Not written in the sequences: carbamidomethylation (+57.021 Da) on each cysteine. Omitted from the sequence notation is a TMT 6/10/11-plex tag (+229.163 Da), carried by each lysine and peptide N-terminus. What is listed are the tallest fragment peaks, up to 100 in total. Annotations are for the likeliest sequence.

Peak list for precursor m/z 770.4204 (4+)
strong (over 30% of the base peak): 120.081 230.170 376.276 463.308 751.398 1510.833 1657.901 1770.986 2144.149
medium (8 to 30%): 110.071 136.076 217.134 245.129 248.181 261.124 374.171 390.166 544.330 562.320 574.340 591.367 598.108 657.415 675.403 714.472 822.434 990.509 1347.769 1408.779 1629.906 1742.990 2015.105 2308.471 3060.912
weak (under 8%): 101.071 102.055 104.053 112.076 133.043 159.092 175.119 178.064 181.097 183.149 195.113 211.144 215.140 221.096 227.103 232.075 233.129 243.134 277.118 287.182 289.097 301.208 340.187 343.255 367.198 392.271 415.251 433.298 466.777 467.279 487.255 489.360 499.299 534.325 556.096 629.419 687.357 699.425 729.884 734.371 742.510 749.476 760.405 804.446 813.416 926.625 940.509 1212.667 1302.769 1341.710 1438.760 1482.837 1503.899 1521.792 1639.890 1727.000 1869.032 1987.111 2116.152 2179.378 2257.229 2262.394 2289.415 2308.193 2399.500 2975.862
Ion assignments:
y1	376.28
y2	463.31
y3	591.37
y4	751.40
y5	822.43
b1	301.21
b2	415.25
b3	562.32
b4	675.40
b5	804.45
b7	990.51
b8	1347.77
b9	1510.83
b10	1657.90
b11	1770.99
b13	2015.11
b14	2144.15
b15	2257.23
y3-NH3	574.34
y3-H2O(2+)	287.18
y4-NH3	734.37
y4-H2O(2+)	367.20
b10-H2O	1639.89
a3	534.33
a9	1482.84
a10	1629.91
a11	1742.99
a13	1987.11
a14	2116.15
int(LP-CO)	183.15
int(LP)	211.14
int(IE-CO)	215.14
int(PF-CO)	217.13
int(AC)	232.08
int(IE)	243.13
int(PF)	245.13
int(FE)	277.12
int(CQ)	289.10
int(PFE)	374.17
int(LPFE)	487.26
int(ADK)	544.33
immonium Q	101.07
immonium E	102.06
immonium F	120.08
immonium C(cam)	133.04
immonium Y	136.08
whole tag	230.17
Possible peptides:
  ANFIEADKYFLPFELACQSK | 0.99
Monoisotopic mass: 3077.6505 Da
Mass error: +0.7 ppm
Intensity explained: 73%
Source protein: Brefeldin A-inhibited guanine nucleotide-exchange protein 2 (ARFGEF2, Q9Y6D5)
Location: 60-79
Taxon: Homo sapiens
Measured neutral mass: 3077.652 Da

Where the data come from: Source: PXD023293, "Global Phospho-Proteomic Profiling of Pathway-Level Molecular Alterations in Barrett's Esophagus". Species: Homo sapiens. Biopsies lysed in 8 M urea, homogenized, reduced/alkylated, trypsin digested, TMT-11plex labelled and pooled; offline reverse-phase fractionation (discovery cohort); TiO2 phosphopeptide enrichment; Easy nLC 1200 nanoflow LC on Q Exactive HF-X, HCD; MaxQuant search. The sample: material: esophageal biopsy; multiplexed: Barrett's esophagus, paired adjacent normal and non-Barrett's control biopsies. For digestion, trypsin was used. The peptides were measured on Q Exactive HF-X. The software merged each recognised isotope cluster into one peak at charge 1.